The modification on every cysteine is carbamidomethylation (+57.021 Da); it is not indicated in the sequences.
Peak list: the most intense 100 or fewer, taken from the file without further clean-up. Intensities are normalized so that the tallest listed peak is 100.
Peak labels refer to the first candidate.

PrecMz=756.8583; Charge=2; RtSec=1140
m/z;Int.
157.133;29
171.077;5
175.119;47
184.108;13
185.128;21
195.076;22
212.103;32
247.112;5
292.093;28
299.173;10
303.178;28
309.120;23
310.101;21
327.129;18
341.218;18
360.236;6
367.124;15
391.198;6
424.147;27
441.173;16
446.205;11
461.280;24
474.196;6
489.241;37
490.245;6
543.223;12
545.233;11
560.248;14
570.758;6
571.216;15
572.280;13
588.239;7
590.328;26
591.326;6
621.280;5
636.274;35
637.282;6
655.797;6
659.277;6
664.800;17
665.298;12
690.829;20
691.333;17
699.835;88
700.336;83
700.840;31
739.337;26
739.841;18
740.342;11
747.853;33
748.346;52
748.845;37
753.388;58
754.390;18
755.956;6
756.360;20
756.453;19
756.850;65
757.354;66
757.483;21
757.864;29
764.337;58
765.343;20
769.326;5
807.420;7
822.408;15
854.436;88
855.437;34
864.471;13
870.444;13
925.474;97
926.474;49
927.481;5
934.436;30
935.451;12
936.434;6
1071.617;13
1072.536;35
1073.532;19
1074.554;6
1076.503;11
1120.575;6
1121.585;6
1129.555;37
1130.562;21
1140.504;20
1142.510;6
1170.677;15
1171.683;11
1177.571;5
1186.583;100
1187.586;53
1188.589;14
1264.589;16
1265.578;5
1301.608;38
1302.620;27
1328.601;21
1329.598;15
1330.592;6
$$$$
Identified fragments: 184.108 a2, 195.076 b2-NH3, 212.103 b2, 309.120 b3-H2O, 310.101 b3-NH3, 327.129 b3, 360.236 y3, 367.124 b4-NH3, 424.147 b5-NH3, 441.173 b5, 461.280 y4, 474.196 int(PDGGF), 545.233 int(PDGGFA), 560.248 a6, 571.216 b6-NH3, 588.239 b6, 590.328 y5, 591.326 y5 13C, 659.277 b7, 690.829 y13-H2O^2, 691.333 y13-H2O^2 13C, 699.835 y13^2, 700.336 y13^2 13C, 700.840 y13^2 13C2, 747.853 p-H2O^2, 748.346 p-NH3^2, 748.845 p-NH3^2 13C, 753.388 y6, 754.390 y6 13C, 854.436 y7, 855.437 y7 13C, 925.474 y8, 926.474 y8 13C, 927.481 y8 13C2, 1072.536 y9, 1073.532 y9 13C, 1129.555 y10, 1130.562 y10 13C, 1186.583 y11, 1187.586 y11 13C, 1188.589 y11 13C2, 1301.608 y12, 1302.620 y12 13C
Plausible peptides:
#1 NPDGGFATYETKRG | very strong
Modified residues: none
Formula: C65H97N19O23
Precursor error: +1.0 ppm
Taxon: Homo sapiens
Neutral mass: 1511.702 Da
Order not shown by the fragments: K12-G14

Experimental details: Organism of origin: Homo sapiens. Conditions of this sample: run type: fraction series; strain: Jurkat; material: cell lysate; extract: ubiquitinated peptides (COFRADIC enrichment); method: Q Exactive. Fragmentation was done with HCD.